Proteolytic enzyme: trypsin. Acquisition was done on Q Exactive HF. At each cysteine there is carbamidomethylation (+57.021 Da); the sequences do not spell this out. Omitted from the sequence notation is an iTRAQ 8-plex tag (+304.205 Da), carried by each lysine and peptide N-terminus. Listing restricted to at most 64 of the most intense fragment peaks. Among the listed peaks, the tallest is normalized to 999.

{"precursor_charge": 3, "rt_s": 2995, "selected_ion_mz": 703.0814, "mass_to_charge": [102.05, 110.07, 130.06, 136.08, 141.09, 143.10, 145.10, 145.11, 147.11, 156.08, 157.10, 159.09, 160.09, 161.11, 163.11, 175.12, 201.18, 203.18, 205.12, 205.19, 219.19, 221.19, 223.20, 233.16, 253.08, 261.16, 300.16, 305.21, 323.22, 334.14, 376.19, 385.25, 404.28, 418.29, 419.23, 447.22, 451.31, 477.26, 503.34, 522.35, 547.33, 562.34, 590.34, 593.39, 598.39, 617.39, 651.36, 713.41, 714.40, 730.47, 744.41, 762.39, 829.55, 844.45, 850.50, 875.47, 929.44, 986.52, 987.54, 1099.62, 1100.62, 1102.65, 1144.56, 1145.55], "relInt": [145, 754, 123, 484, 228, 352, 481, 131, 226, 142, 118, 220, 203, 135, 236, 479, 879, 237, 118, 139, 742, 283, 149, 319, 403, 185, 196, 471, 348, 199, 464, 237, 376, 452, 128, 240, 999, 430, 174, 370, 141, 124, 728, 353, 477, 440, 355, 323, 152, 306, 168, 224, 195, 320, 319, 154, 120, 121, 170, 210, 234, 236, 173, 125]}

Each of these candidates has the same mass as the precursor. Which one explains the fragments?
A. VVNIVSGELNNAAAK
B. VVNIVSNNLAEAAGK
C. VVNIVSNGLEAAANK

It's A: VVNIVSGELNNAAAK. The counts of b and y ions that match are 9 for A, 7 for B and 6 for C.

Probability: 0.99
Fragment matches:
immonium E	102.05
b1	404.28
y1	451.31
b2	503.34
y2	522.35
y3	593.39
b3	617.39
b4	730.47
b5	829.55
y6-17	875.47
b8	1102.65
Probably co-isolated: GDLLFLTNYDHEPIR [z=3] - y1 175.12, y3 385.25, b2 477.26, b3 590.34, y5 651.36, b5 850.50, y7 929.44